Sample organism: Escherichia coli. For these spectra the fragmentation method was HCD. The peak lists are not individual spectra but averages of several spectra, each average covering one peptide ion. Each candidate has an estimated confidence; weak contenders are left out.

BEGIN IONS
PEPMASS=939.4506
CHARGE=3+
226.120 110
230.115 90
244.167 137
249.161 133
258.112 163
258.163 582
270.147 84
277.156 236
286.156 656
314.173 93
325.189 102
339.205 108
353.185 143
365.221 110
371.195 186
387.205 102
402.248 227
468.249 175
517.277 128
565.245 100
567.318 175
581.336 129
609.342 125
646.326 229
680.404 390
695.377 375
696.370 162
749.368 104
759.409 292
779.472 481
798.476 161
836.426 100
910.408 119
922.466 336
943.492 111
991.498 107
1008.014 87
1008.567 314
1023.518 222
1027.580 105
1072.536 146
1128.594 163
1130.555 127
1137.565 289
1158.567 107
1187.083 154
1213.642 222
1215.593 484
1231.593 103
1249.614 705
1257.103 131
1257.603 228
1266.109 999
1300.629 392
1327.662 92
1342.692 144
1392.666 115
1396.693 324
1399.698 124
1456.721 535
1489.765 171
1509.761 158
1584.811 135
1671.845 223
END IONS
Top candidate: VWTGGGDEETLSKGVYNTYIEDNLR
Estimated confidence: secure, 99%
Alternative assignments: n/a
Modified residues: none
Protein: Fumarate hydratase class I, anaerobic (fumB, P14407)
Order taken from the database: V1-W2, G6-D7, T10-L11, N23-R25
Marked peaks:
* 249.16 = internal-YI-CO
* 258.16 = a2
* 277.16 = internal-YI
* 286.16 = b2
* 387.21 = b3
* 402.25 = y3
* 517.28 = y4
* 646.33 = y5
* 759.41 = y6
* 836.43 = y14^2
* 922.47 = y7
* 943.49 = y16^2
* 1008.01 = y17^2
* 1023.52 = y8
* 1072.54 = y18^2
* 1137.57 = y9
* 1158.57 = y20^2
* 1187.08 = y21^2
* 1215.59 = y22^2
* 1257.10 = y23-H2O^2
* 1257.60 = y23-NH3^2
* 1266.11 = y23^2
* 1300.63 = y10
* 1399.70 = y11
* 1456.72 = y12
* 1584.81 = y13
* 1671.85 = y14